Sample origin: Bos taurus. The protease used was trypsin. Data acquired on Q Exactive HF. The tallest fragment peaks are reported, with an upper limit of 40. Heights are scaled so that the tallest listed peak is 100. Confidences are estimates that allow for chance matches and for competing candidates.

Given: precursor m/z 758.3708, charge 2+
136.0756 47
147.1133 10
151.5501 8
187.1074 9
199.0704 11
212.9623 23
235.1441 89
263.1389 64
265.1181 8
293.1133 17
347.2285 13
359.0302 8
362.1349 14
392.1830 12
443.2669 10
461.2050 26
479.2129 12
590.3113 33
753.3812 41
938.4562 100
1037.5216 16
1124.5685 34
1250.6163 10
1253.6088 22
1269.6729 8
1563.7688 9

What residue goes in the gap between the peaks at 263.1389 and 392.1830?
The two peaks differ by 129.0441; this matches glutamate (E), residue mass 129.0426.

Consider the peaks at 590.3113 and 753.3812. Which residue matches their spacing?
Difference 163.0699, in line with tyrosine (Y) (residue mass 163.0633).

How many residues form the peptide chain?
The peptide is 14 residues long.

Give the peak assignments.
147.1133: y1 +K
347.2285: y3 +TV
590.3113: y6 +GGE
753.3812: y7 +Y
938.4562: y9 +GQ
1037.5216: y10 +V
1124.5685: y11 +S
1253.6088: y12 +E
263.1389: b2 +VY
392.1830: b3 +E
479.2129: b4 +S
461.2050: b4-H2O
235.1441: a2
187.1074: SV internal
265.1181: YE-CO internal
293.1133: YE internal
136.0756: immonium Y

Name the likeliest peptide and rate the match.
VYESVGQYGGETVK 99%

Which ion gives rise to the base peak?
What appears at m/z 938.4562 is y9, namely the last 9 residues (GQYGGETVK), charge 1+.

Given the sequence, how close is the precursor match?
Calculated m/z: 758.3699; error: +1.2 ppm.